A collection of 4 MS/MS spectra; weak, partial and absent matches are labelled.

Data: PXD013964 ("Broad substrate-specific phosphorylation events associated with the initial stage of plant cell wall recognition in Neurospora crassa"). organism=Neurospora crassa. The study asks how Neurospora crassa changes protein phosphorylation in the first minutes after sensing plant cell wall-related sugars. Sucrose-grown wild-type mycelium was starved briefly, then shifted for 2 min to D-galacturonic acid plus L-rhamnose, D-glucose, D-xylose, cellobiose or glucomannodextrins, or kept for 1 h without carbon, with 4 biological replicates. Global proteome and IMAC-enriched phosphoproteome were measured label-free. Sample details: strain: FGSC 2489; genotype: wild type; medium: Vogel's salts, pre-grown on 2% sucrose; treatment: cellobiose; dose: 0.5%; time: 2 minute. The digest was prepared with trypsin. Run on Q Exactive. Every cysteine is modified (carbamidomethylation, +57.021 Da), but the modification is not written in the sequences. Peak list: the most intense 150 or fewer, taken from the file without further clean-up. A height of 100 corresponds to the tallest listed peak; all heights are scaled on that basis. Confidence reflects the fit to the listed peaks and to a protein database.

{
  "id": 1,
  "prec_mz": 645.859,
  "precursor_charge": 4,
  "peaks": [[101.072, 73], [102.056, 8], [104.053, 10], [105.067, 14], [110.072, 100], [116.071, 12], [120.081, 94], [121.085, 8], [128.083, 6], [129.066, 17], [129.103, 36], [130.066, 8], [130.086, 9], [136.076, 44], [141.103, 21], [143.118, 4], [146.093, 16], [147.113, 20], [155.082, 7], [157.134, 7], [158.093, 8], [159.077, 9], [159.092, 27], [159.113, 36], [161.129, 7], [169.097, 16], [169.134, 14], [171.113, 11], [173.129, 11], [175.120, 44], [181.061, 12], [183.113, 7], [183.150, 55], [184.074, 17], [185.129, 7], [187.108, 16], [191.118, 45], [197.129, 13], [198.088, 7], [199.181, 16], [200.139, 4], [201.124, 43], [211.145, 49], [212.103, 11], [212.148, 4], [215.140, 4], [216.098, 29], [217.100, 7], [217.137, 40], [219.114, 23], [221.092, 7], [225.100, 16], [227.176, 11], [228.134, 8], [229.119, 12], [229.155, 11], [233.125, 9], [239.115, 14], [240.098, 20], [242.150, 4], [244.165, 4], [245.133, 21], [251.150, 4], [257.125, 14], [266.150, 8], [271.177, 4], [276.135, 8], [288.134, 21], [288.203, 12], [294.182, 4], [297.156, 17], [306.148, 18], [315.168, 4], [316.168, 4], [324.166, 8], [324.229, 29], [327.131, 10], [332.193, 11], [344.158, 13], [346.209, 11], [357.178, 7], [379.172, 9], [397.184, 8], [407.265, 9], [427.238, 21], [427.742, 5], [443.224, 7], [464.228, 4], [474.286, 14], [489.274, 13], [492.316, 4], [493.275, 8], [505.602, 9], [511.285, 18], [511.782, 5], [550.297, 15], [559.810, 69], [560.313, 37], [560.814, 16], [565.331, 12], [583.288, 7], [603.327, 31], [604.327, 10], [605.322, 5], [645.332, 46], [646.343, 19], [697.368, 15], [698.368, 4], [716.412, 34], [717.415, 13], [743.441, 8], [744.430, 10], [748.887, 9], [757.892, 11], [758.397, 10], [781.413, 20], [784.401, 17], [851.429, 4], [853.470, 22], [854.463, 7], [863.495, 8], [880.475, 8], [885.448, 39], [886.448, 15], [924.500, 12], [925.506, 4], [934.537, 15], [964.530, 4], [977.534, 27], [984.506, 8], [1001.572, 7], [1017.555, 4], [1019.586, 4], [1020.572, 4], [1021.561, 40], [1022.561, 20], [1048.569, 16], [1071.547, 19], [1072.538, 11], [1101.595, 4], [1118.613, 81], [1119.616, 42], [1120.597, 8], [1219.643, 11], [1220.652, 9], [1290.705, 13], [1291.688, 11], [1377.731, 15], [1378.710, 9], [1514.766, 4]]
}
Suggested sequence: VSQQPLLLSVHSATPPAHLEWIR with an M+1 precursor (98%)
Theoretical neutral mass: 2578.4020 Da
Protein match: Flavin dependent monooxygenase (NCU03755, Q1K7B9)
Measured neutral mass: 2579.407 Da (M+1 peak)
Stretches of unproven order: V1-S2, L6-V10, A13-T14
Annotated peaks: 101.072 (Q immonium) | 102.056 (E immonium) | 110.072 (H immonium) | 158.093 (y1-NH3) | 159.092 (W immonium) | 159.113 (a2) | 169.097 (b2-H2O) | 175.120 (y1) | 187.108 (b2) | 266.150 (internal PPA) | 271.177 (y2-NH3) | 288.203 (y2) | 297.156 (b3-H2O) | 315.168 (b3) | 324.166 (internal SVH) | 324.229 (internal PLL) | 344.158 (internal SQQ) | 357.178 (internal SATP) | 397.184 (internal HSAT) | 427.238 (y6 2+) | 427.742 (y6 2+ 13C) | 443.224 (b4) | 474.286 (y3) | 505.602 (y13 3+) | 511.285 (y8 2+) | 511.782 (y8 2+ 13C) | 559.810 (y9 2+) | 560.313 (y9 2+ 13C) | 560.814 (y9 2+ 13C2) | 603.327 (y4) | 604.327 (y4 13C) | 716.412 (y5) | 717.415 (y5 13C) | 748.887 (y13-H2O 2+) | 757.892 (y13 2+) | 758.397 (y13 2+ 13C) | 853.470 (y6) | 924.500 (y7) | 925.506 (y7 13C) | 1020.572 (y18 2+) | 1021.561 (y8) | 1022.561 (y8 13C) | 1101.595 (y9-NH3) | 1118.613 (y9) | 1119.616 (y9 13C) | 1290.705 (y11) | 1377.731 (y12)

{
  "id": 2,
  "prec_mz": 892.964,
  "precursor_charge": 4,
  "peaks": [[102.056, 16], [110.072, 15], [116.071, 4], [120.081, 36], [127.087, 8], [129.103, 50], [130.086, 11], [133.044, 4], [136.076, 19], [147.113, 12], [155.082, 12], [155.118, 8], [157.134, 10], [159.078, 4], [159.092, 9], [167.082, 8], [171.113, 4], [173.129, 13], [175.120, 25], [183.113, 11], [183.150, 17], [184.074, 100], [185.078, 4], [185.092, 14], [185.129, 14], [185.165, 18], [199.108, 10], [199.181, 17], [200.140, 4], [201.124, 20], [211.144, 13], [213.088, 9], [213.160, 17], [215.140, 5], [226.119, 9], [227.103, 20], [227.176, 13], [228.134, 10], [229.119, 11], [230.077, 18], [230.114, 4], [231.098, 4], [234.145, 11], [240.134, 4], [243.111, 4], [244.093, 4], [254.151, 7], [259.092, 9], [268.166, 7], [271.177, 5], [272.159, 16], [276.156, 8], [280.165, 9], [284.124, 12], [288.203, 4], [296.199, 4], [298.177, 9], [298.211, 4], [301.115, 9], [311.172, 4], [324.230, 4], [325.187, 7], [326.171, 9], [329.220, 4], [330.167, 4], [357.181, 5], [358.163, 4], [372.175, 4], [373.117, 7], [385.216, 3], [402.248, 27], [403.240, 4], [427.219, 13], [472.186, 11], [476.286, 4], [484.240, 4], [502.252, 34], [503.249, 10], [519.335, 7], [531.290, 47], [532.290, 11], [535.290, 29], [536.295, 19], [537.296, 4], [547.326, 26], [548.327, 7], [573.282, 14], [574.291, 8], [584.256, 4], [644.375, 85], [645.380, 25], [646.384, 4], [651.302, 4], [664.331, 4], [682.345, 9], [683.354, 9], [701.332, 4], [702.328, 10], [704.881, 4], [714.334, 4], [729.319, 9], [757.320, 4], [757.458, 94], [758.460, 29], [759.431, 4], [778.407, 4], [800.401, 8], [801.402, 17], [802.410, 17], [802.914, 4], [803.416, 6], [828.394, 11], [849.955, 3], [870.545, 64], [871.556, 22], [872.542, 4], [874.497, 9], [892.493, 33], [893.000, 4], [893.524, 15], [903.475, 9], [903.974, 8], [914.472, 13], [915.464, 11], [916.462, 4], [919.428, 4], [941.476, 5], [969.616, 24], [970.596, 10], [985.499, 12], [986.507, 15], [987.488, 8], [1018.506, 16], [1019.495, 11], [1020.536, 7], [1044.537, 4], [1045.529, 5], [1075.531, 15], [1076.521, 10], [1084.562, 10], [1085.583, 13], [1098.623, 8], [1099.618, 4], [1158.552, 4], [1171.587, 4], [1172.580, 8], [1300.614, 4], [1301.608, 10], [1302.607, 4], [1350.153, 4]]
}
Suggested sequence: KVTFAPDCVGPEVEEIVNKADN(deam)GEVILLENLR (55%) or KVTFAPDCVGPEVEEIVNKADNGEVILLENLR with an M+1 precursor (15%) or KVTFAPDCVGPEVEEIVN(deam)KADNGEVILLENLR (10%)
Protein match: Phosphoglycerate kinase (pgk-1, P38667)
Measured neutral mass: 3567.827 Da
Annotated peaks (best match): 102.056 (E immonium) | 120.081 (F immonium) | 133.044 (C(cam) immonium) | 175.120 (y1) | 211.144 (b2-NH3) | 254.151 (internal VGP) | 271.177 (y2-NH3) | 284.124 (internal APD) | 288.203 (y2) | 326.171 (internal PEV) | 329.220 (b3) | 358.163 (internal EVE) | 372.175 (internal EEI) | 373.117 (internal PDC) | 385.216 (y3-NH3) | 402.248 (y3) | 472.186 (internal PDCV) | 476.286 (b4) | 531.290 (y4) | 532.290 (y4 13C) | 547.326 (b5) | 548.327 (b5 13C) | 584.256 (internal PEVEE) | 644.375 (b6) | 645.380 (b6 13C) | 646.384 (b6 13C2) | 757.458 (y6) | 758.460 (y6 13C) | 849.955 (y15 2+) | 870.545 (y7) | 871.556 (y7 13C) | 919.428 (b8) | 969.616 (y8) | 1018.506 (b9) | 1075.531 (b10) | 1172.580 (b11) | 1300.614 (b24 2+) | 1301.608 (b12) | 1302.607 (b12 13C) | 1350.153 (b25 2+)

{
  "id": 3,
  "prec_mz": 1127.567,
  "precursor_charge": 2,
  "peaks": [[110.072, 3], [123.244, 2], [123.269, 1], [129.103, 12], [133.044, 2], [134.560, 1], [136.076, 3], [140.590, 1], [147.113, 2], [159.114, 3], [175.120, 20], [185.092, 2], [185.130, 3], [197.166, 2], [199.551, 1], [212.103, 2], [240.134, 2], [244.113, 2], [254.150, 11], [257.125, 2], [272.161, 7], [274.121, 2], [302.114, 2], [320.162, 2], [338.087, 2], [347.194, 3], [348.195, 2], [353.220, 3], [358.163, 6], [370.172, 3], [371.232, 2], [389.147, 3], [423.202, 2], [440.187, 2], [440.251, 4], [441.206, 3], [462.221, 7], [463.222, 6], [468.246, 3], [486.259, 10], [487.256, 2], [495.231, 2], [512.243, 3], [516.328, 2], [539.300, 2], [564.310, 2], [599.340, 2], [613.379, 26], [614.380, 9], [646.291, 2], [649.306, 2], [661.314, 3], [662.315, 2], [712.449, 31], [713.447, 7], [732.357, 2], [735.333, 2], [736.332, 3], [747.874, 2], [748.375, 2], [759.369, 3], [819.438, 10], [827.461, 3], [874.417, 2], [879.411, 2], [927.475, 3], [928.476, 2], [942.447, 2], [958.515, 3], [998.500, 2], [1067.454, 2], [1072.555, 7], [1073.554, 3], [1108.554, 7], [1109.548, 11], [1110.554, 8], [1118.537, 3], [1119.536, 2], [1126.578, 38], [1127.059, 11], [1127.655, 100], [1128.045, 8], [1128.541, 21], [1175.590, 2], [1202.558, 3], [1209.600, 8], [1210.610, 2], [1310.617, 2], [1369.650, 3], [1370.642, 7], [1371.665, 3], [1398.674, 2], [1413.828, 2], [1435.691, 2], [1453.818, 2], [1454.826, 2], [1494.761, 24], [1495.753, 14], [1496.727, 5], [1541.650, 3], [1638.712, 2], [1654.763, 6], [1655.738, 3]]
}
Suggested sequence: KLEDLCPSTHNMDVPNVKR with an M+1 precursor (99%)
Theoretical neutral mass: 2252.1042 Da
Protein match: Eukaryotic translation initiation factor 5A (tif-51, P38672)
Measured neutral mass: 2253.119 Da (M+1 peak)
Stretches of unproven order: K1-E3, P7-T9, N16-K18
Annotated peaks: 110.072 (H immonium) | 133.044 (C(cam) immonium) | 175.120 (y1) | 185.092 (internal PS) | 212.103 (internal PN) | 274.121 (internal LC) | 353.220 (b3-H2O) | 358.163 (internal LED) | 371.232 (b3) | 389.147 (internal DLC) | 423.202 (internal PSTH) | 440.187 (internal STHN) | 468.246 (b4-H2O) | 486.259 (b4) | 516.328 (y4) | 599.340 (b5) | 613.379 (y5) | 614.380 (y5 13C) | 712.449 (y6) | 713.447 (y6 13C) | 747.874 (y13 2+) | 748.375 (y13 2+ 13C) | 759.369 (b6) | 827.461 (y7) | 958.515 (y8) | 1072.555 (y9) | 1073.554 (y9 13C) | 1118.537 (p-NH3 2+) | 1127.059 (p 2+) | 1209.600 (y10) | 1210.610 (y10 13C) | 1494.761 (y13) | 1495.753 (y13 13C) | 1541.650 (b13) | 1654.763 (y14)

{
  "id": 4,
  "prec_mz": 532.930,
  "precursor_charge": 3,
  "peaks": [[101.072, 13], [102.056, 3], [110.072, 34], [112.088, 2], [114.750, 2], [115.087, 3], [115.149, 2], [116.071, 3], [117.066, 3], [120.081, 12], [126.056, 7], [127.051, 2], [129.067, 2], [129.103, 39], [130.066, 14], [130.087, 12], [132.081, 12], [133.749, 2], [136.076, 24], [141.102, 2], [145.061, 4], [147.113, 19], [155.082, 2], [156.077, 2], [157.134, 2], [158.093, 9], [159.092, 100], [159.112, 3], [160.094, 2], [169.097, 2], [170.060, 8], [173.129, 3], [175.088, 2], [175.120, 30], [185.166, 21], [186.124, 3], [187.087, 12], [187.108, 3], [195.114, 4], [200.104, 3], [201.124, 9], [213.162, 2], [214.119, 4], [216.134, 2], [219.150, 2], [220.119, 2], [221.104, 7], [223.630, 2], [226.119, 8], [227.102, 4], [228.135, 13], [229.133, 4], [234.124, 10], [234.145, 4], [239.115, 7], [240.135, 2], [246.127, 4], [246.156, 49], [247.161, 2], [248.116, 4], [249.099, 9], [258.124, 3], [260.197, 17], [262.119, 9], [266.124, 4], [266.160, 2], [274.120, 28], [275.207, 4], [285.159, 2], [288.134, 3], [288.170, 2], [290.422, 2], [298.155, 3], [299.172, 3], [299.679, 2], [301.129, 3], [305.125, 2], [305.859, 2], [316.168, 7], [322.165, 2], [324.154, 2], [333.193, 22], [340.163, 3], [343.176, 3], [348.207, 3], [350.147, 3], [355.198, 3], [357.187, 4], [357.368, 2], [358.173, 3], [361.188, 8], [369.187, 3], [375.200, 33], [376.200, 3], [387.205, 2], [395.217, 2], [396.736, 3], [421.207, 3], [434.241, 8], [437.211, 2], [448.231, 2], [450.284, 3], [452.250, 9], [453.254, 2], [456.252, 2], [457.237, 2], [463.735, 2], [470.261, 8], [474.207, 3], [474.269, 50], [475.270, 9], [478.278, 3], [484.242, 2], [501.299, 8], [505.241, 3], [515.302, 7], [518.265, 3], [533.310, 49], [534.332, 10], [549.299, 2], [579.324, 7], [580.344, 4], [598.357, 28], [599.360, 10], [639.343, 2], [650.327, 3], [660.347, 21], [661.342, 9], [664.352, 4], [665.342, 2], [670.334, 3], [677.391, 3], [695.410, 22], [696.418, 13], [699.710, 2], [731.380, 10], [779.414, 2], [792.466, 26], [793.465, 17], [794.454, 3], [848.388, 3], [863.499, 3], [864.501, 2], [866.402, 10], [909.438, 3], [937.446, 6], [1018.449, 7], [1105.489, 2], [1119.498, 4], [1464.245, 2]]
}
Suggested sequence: IVQHTN(deam)GDAWVEAR (95%)
Theoretical neutral mass: 1595.7692 Da
Protein match: Iron-sulfur cluster biogenesis chaperone, mitochondrial (hsp70-5, Q7RVX2)
Measured neutral mass: 1595.768 Da
Stretches of unproven order: I1-V2, Q3-H4, N6-D8
Annotated peaks: 101.072 (Q immonium) | 102.056 (E immonium) | 110.072 (H immonium) | 112.088 (R-NH3 immonium) | 158.093 (y1-NH3) | 159.092 (W immonium) | 160.094 (W immonium 13C) | 175.120 (y1) | 185.166 (a2) | 213.162 (b2) | 221.104 (internal HT-H2O) | 228.135 (internal VQ) | 229.133 (y2-NH3) | 239.115 (internal HT) | 246.156 (y2) | 247.161 (y2 13C) | 258.124 (internal AW) | 266.124 (internal QH) | 322.165 (y5-NH3 2+) | 357.187 (y3-H2O) | 358.173 (y3-NH3) | 375.200 (y3) | 376.200 (y3 13C) | 450.284 (a4) | 456.252 (y4-H2O) | 457.237 (y4-NH3) | 474.269 (y4) | 475.270 (y4 13C) | 478.278 (b4) | 579.324 (b5) | 660.347 (y5) | 731.380 (y6) | 848.388 (b8-H2O) | 866.402 (b8) | 909.438 (a9) | 937.446 (b9) | 1018.449 (y9) | 1105.489 (b10-H2O) | 1119.498 (y10)